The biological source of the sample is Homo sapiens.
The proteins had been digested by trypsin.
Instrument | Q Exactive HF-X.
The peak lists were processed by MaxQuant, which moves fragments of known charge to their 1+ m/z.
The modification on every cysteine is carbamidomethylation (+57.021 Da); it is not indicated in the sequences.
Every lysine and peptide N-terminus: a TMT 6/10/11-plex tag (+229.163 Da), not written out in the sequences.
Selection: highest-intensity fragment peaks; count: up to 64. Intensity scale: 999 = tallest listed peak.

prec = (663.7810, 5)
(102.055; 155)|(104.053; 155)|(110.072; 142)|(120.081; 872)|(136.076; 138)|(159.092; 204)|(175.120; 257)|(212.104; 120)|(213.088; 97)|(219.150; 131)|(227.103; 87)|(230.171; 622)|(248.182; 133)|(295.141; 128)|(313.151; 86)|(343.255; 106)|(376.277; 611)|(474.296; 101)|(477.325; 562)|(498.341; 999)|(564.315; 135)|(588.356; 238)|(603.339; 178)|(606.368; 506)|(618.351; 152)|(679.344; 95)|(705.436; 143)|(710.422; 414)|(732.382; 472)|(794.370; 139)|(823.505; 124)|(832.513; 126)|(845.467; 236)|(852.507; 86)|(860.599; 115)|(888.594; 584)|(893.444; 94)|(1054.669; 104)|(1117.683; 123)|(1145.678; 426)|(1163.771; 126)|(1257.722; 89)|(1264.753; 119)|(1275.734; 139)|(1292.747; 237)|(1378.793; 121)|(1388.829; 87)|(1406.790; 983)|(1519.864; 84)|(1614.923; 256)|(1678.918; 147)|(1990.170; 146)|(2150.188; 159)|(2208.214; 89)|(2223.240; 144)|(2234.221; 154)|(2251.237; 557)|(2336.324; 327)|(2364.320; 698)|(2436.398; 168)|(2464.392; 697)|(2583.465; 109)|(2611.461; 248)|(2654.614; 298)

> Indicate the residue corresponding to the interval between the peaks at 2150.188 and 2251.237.
Observed difference: 101.049. Matching residue: threonine (T). Residue mass: 101.048.

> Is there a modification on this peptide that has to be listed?
The answer is no.

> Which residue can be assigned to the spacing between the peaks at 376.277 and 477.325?
Between the peaks lies a gap of 101.048, matching threonine (T), for which the residue mass is 101.048.

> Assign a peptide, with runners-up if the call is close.
LMEEIMSEKENKTIVFVETK [near certain, 99%]

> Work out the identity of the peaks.
imm E (102.055) | imm M (104.053) | imm F (120.081) | cleaved tag (230.171) | b1 (343.255) | y1 (376.277) | b2 (474.296) | y2 (477.325) | y3-H2O (588.356) | b3 (603.339) | y3 (606.368) | y4 (705.436) | b4 (732.382) | b5 (845.467) | y5 (852.507) | y13-H2O^2 (1117.683) | b12 (2150.188) | a13 (2223.240) | b13-NH3 (2234.221) | b13 (2251.237) | a14 (2336.324) | b14 (2364.320)

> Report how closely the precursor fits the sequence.
theoretical_mz=663.7810; error=-0.1 ppm.

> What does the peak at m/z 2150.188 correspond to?
m/z 2150.188 = b12; the first 12 residues (LMEEIMSEKENK), charge 1+.